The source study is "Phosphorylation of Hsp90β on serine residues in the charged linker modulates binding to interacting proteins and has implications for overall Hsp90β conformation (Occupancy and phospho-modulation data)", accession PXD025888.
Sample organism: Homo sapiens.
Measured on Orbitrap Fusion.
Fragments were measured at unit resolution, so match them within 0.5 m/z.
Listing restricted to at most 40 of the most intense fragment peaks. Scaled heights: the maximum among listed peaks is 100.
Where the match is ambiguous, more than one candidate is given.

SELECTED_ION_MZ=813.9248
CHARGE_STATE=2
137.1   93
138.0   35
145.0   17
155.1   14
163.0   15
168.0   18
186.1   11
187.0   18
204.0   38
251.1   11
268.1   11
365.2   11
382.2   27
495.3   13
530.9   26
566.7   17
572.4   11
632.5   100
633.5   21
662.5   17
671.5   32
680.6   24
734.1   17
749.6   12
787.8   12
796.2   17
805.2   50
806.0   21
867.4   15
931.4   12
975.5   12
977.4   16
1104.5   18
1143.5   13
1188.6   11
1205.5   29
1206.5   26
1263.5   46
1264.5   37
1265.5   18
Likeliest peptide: EGVK(+8.01)TENNDHINLK(+8.01)
Conf.: very high
Precursor error: +0.4 ppm | Bond coverage: 11 of 13 | Protein: Small ubiquitin-related modifier 2 (SUMO2, P61956) | Residues: 8-21 | Order not shown by the fragments: N7-D9
What each peak is: 155.1: y(1), 268.1: y(2), 382.2: y(3), 495.3: y(4), 632.5: y(5), 975.5: y(8), 1104.5: y(9), 1205.5: y(10), 671.5: y(11)^2+, 749.6: y(13)^2+, 187.0: b(2), 566.7: b(10)^2+, 137.1: y(1)-18, 251.1: y(2)-17, 365.2: y(3)-17, 1188.6: y(10)-17, 662.5: y(11)-18^2+, 977.4: b(9)-18, 805.2: precursor-18^2+, 633.5: y(5) iso1, 1206.5: y(10) iso1